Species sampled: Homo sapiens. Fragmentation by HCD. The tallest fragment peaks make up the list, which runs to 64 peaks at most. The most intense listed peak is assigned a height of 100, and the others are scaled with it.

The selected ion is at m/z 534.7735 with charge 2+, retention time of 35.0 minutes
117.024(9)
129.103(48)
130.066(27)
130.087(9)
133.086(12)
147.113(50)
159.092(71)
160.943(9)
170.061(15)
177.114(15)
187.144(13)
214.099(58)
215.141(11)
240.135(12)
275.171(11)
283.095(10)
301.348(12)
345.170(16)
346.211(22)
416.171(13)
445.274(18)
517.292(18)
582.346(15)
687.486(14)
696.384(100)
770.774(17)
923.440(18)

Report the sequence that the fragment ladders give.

Converting the precursor at m/z 534.7735 (2+) to neutral mass gives 1067.532 Da.

y ladder as read from the C-terminus, with water plus a proton (19.018) as the base:
y1 147.113: +128.095 = K
y2 275.171: +128.058 = Q
y3 346.211: +71.040 = A
y4 445.274: +99.063 = V
y5 582.346: +137.072 = H
y6 696.384: +114.038 = N
Spacing between the final y ion and MH+: 372.16 = maybe W + W

Sequence with mass gaps: [gap 372.16]NHVAQK.

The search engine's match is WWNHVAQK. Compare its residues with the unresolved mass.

WW accounts for the 372.16 gap (calc. 372.159).
The peptide's calculated mass is 1067.530 Da.

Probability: 0.99
Fragment annotation: 147.113 = y1 | 275.171 = y2 | 346.211 = y3 | 445.274 = y4 | 582.346 = y5 | 696.384 = y6 | 129.103 = y1-H2O | 130.087 = y1-NH3 | 345.170 = a2 | 159.092 = immonium W